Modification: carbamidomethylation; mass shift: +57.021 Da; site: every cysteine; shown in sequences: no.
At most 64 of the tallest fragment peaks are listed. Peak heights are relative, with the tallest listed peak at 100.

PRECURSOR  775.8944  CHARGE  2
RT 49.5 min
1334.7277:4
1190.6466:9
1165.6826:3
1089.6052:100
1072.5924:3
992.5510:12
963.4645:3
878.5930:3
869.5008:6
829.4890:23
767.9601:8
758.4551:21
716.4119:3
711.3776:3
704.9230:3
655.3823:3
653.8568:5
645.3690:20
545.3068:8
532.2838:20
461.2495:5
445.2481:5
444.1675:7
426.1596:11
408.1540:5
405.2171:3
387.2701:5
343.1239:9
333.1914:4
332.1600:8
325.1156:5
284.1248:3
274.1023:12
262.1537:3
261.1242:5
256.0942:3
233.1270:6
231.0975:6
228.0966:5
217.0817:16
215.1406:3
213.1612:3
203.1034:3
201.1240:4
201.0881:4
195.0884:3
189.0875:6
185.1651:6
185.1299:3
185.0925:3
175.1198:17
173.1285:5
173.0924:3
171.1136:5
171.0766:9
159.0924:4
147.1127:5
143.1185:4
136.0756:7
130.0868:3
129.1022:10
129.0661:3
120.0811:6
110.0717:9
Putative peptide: TDGSTPYALIAQASR
Est. probability: 0.99
Alternatives: n/a
Theoretical neutral mass: 1549.7736 Da | Precursor mass error: +0.4 ppm | Bond coverage: 13 of 14 | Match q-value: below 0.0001 | From protein: Thiolase (FRAAL3420, Q0RK94) | Protein positions: 18-32 | Measured neutral mass: 1549.774 Da
What each peak is:
1334.7277:4 "y13"
1190.6466:9 "y11"
1165.6826:3 "?"
1089.6052:100 "y10"
1072.5924:3 "y10-NH3"
992.5510:12 "y9"
963.4645:3 "?"
878.5930:3 "?"
869.5008:6 "?"
829.4890:23 "y8"
767.9601:8 "?"
758.4551:21 "y7"
716.4119:3 "?"
711.3776:3 "?"
704.9230:3 "?"
655.3823:3 "?"
653.8568:5 "?"
645.3690:20 "y6"
545.3068:8 "y10 2+"
532.2838:20 "y5"
461.2495:5 "y4"
445.2481:5 "int. PYAL"
444.1675:7 "b5-H2O"
426.1596:11 "?"
408.1540:5 "?"
405.2171:3 "?"
387.2701:5 "?"
343.1239:9 "b4-H2O"
333.1914:4 "y3"
332.1600:8 "int. PYA"
325.1156:5 "?"
284.1248:3 "?"
274.1023:12 "b3"
262.1537:3 "y2"
261.1242:5 "int. PY"
256.0942:3 "b3-H2O"
233.1270:6 "int. PY-CO"
231.0975:6 "?"
228.0966:5 "?"
217.0817:16 "b2"
215.1406:3 "?"
213.1612:3 "?"
203.1034:3 "?"
201.1240:4 "?"
201.0881:4 "?"
195.0884:3 "?"
189.0875:6 "a2"
185.1651:6 "?"
185.1299:3 "int. AL"
185.0925:3 "?"
175.1198:17 "y1"
173.1285:5 "?"
173.0924:3 "?"
171.1136:5 "?"
171.0766:9 "?"
159.0924:4 "?"
147.1127:5 "?"
143.1185:4 "?"
136.0756:7 "Y immonium"
130.0868:3 "?"
129.1022:10 "?"
129.0661:3 "?"
120.0811:6 "?"
110.0717:9 "?"

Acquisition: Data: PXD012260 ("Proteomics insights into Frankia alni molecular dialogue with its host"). Material from Frankia alni ACN14a was analysed. Recorded for this sample: strain: ACN14a. The peptides result from digestion with trypsin. MS instrument: Q Exactive.